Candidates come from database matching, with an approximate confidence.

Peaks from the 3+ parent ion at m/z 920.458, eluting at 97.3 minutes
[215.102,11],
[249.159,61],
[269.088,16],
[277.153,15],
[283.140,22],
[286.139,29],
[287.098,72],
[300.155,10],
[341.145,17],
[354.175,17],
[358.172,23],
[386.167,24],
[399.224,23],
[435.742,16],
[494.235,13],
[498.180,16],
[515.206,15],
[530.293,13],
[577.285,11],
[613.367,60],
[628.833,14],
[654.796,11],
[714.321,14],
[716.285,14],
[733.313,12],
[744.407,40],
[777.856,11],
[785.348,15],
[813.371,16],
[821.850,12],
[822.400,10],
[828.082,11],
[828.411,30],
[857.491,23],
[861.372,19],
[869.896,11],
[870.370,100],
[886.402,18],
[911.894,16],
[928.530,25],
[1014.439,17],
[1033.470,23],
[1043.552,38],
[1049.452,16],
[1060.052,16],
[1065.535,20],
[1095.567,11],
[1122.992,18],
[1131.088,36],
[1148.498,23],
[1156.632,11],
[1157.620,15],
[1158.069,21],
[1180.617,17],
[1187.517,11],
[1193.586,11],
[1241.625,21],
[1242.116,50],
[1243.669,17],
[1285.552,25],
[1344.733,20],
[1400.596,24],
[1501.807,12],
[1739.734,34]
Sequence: LYPANATTNSSH[Oxidation]GVTSVDAIMPVLER
Probability correct: 0.90
Close rivals: nothing close
Mods: oxidation on H12 | Explained intensity: 37%
Interpreted peaks:
[215.102,11] n/a,
[249.159,61] a2,
[269.088,16] n/a,
[277.153,15] b2,
[283.140,22] int(PAN),
[286.139,29] int(VDA),
[287.098,72] n/a,
[300.155,10] int(DAI),
[341.145,17] n/a,
[354.175,17] int(PANA),
[358.172,23] int(ANAT),
[386.167,24] n/a,
[399.224,23] int(VDAI),
[435.742,16] n/a,
[494.235,13] n/a,
[498.180,16] n/a,
[515.206,15] n/a,
[530.293,13] n/a,
[577.285,11] n/a,
[613.367,60] y5,
[628.833,14] n/a,
[654.796,11] n/a,
[714.321,14] n/a,
[716.285,14] n/a,
[733.313,12] n/a,
[744.407,40] y6,
[777.856,11] n/a,
[785.348,15] n/a,
[813.371,16] n/a,
[821.850,12] n/a,
[822.400,10] n/a,
[828.082,11] n/a,
[828.411,30] y24+++,
[857.491,23] y7,
[861.372,19] n/a,
[869.896,11] n/a,
[870.370,100] n/a,
[886.402,18] n/a,
[911.894,16] n/a,
[928.530,25] y8,
[1014.439,17] n/a,
[1033.470,23] n/a,
[1043.552,38] y9,
[1049.452,16] n/a,
[1060.052,16] n/a,
[1065.535,20] y20++,
[1095.567,11] n/a,
[1122.992,18] n/a,
[1131.088,36] n/a,
[1148.498,23] n/a,
[1156.632,11] n/a,
[1157.620,15] n/a,
[1158.069,21] y22++,
[1180.617,17] n/a,
[1187.517,11] n/a,
[1193.586,11] y23++,
[1241.625,21] n/a,
[1242.116,50] y24++,
[1243.669,17] n/a,
[1285.552,25] n/a,
[1344.733,20] n/a,
[1400.596,24] n/a,
[1501.807,12] n/a,
[1739.734,34] n/a
Likely also present: DGNVEFAWTPNQNHDFTAGYGFDR, 3+, precursor 920.07. Ions: b3 287.098, b4 386.167, y4 494.235, b5 515.206, y6 714.321, b7 733.313, y8 886.402, y9 1033.470, y10 1148.498, y11 1285.552

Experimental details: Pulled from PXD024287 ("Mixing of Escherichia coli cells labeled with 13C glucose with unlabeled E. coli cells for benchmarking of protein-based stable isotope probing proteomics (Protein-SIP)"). Derived from Escherichia coli. Benchmark for protein-based stable isotope probing (Protein-SIP) algorithms. Escherichia coli was grown to near-complete labeling on M9 glucose in which 1% or 10% of the glucose was single-carbon (13C2) or fully labeled (13C1-6) 13C glucose, in triplicate cultures. Labeled cells were then mixed with unlabeled cells at fixed ratios (50% to 99% unlabeled) to test quantification of partial labeling. Experimental condition: strain: K-12; material: cell pellet; medium: M9 minimal medium with glucose. Digestion protease: trypsin. Instrument used: Q Exactive Plus. Fragmentation used: HCD.